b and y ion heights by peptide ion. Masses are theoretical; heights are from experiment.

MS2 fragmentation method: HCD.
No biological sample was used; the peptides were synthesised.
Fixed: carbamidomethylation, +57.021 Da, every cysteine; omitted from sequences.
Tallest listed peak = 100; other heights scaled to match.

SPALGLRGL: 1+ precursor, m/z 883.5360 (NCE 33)
256.1292=100 "b3+"
695.4199=83 "b7+"
426.2347=51 "b5+"
539.3188=31 "b6+"
369.2133=29 "b4+"
185.0921=24 "b2+"
752.4413=22 "b8+"
345.2245=16 "y3+"
796.5040=16 "y8+"
699.4512=15 "y7+"
628.4141=14 "y6+"
515.3300=12 "y5+"
458.3085=7 "y4+"

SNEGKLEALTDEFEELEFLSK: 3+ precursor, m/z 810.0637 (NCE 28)
994.5092=100 "y8+"
865.4666=86 "y7+"
234.1448=82 "y2+"
1141.5775=67 "y9+"
494.2973=65 "y4+"
623.3399=63 "y5+"
736.4240=61 "y6+"
829.4050=58 "b8+"
942.4891=55 "b9+"
1287.6063=41 "b12+"
644.3068=35 "b12++"
347.2289=34 "y3+"
202.0822=33 "b2+"
571.2924=24 "y9++"
579.7855=24 "b11++"
758.3679=24 "b7+"
1385.6471=22 "y11+"
1270.6201=21 "y10+"
1158.5637=20 "b11+"
846.8836=18 "b15++"
1043.5367=18 "b10+"
331.1248=17 "b3+"
147.1128=17 "y1+"
629.3253=14 "b6+"
1486.6948=13 "y12+"
522.2720=13 "b10++"
782.3623=12 "b14++"
471.7482=12 "b9++"
415.2061=11 "b8++"
717.8410=10 "b13++"
1049.5332=9 "y18++"
516.2413=7 "b5+"
1434.6747=6 "b13+"
967.9469=6 "b17++"
388.1463=6 "b4+"
903.4256=5 "b16++"
1114.0544=4 "y19++"
315.1663=3 "b6++"
743.8510=3 "y12++"
1563.7173=3 "b14+"

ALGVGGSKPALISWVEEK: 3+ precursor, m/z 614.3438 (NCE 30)
828.9514=100 "y16++"
750.9065=80 "y14++"
185.1284=48 "b2+"
242.1499=48 "b3+"
1171.6357=40 "y10+"
777.3777=31 "y6+"
147.1128=25 "y1+"
800.4407=20 "y15++"
586.3215=13 "y10++"
722.3958=13 "y13++"
890.4618=13 "y7+"
405.1980=12 "y3+"
504.2664=12 "y4+"
276.1554=11 "y2+"
341.2183=9 "b4+"
690.3457=9 "y5+"
767.4410=9 "b9+"
951.5622=8 "b11+"
650.3690=8 "y11++"
838.4781=7 "b10+"